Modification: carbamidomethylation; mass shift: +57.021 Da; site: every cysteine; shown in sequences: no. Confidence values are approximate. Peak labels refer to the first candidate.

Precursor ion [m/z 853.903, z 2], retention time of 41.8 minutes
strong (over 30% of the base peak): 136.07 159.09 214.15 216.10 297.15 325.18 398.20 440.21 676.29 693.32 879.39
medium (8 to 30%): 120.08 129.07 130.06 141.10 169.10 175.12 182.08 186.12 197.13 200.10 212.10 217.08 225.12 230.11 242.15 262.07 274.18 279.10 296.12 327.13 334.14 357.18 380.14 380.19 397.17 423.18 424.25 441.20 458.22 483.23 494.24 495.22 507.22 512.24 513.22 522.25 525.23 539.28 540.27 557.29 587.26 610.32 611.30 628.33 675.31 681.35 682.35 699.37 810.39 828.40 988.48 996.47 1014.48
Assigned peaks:
182.08 y1
296.12 y2
397.17 y3
525.23 y4
693.32 y6
879.39 y7
242.15 b2
357.18 b3
458.22 b4
557.29 b5
628.33 b6
699.37 b7
828.40 b8
1014.48 b9
279.10 y2-NH3
380.14 y3-NH3
507.22 y4-H2O
675.31 y6-H2O
676.29 y6-NH3
225.12 b2-NH3
440.21 b4-H2O
441.20 b4-NH3
539.28 b5-H2O
610.32 b6-H2O
611.30 b6-NH3
681.35 b7-H2O
810.39 b8-H2O
996.47 b9-H2O
214.15 a2
141.10 PA-CO internal
169.10 PA internal
200.10 AQ internal
212.10 QT-H2O internal
216.10 TN internal
217.08 DT internal
230.11 QT internal
297.15 PAQ internal
398.20 PAQT internal
483.23 WPAQ internal
512.24 PAQTN internal
136.07 Imm-Y
159.09 Imm-W
Peptide call: QIDTVAAEWPAQTNY
Est. probability: 0.99
Could also be: nothing close
Mods: none | Formula: C76H111N19O26 | Calculated mass: 1705.7948 Da | Intensity explained: 73% | Bonds covered: 12 of 14 | Organism: Homo sapiens | Specificity: one end was not made by the enzyme | Order not fixed by the main ion series: Q1-I2, P10-A11

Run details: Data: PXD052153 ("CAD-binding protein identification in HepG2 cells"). The sample under study is from Homo sapiens. Sample details: strain: HepG2; material: cell lysate; genotype: stable expression of FLAG-tagged CAD; treatment: pull-down with bait FLAG-CAD; extract: anti-FLAG M2 affinity purification, on-bead tryptic digest. The proteins were cleaved with trypsin. The spectra come from Q Exactive, and fragmentation was by HCD.